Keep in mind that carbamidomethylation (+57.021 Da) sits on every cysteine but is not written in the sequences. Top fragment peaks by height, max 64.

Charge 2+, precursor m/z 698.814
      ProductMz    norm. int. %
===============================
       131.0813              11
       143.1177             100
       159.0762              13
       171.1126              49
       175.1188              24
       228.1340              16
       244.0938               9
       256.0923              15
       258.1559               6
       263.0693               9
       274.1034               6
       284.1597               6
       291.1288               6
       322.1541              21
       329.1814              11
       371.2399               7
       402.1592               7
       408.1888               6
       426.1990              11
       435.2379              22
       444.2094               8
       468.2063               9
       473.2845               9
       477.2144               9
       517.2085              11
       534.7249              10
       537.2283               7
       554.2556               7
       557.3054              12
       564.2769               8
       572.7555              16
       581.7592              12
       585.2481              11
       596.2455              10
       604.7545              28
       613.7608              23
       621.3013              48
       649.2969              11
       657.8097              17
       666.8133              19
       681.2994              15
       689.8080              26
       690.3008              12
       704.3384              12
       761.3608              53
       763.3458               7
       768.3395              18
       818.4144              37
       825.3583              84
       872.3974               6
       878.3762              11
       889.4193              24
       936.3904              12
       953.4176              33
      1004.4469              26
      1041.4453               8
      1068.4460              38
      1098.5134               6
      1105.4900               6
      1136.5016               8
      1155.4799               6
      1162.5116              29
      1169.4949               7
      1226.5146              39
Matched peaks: 175.1188: y1, 322.1541: y2, 435.2379: y3, 564.2769: y4, 621.3013: y5, 768.3395: y6, 825.3583: y7, 953.4176: y8, 477.2144: y8 2+, 1068.4460: y9, 534.7249: y9 2+, 1169.4949: y10, 585.2481: y10 2+, 1226.5146: y11, 613.7608: y11 2+, 171.1126: b2, 228.1340: b3, 329.1814: b4, 444.2094: b5, 258.1559: y2-CH4SO, 371.2399: y3-CH4SO, 557.3054: y5-CH4SO, 704.3384: y6-CH4SO, 761.3608: y7-CH4SO, 889.4193: y8-CH4SO, 936.3904: y8-NH3, 468.2063: y8-H2O 2+, 1004.4469: y9-CH4SO, 1105.4900: y10-CH4SO, 1162.5116: y11-CH4SO, 581.7592: y11-CH4SO 2+, 604.7545: y11-H2O 2+, 426.1990: b5-H2O, 554.2556: b6-H2O, 143.1177: a2, 666.8133: precursor-CH4SO 2+, 689.8080: precursor-H2O 2+, 690.3008: precursor-NH3 2+, 131.0813: internal-GT-CO, 159.0762: internal-GT, 244.0938: internal-DQ, 256.0923: internal-GTD-H2O, 274.1034: internal-GTD, 402.1592: internal-GTDQ
Interpretation: GIGTDQGM[+15.9949]GEIM[+15.9949]R
Conf.: 0.99
Not ruled out: none close
PTMs: oxidation on M8 and oxidation on M12
Cleavages seen: 11 of 12
Measured neutral mass: 1395.613 Da

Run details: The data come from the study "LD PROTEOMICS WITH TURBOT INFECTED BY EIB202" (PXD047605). The material is from Scophthalmus maximus. Sample conditions: material: liver lipid droplets; time: 48 hours post-injection; treatment: PBS injection (control). The protease here was trypsin. Which instrument and fragmentation? Q Exactive HF and HCD.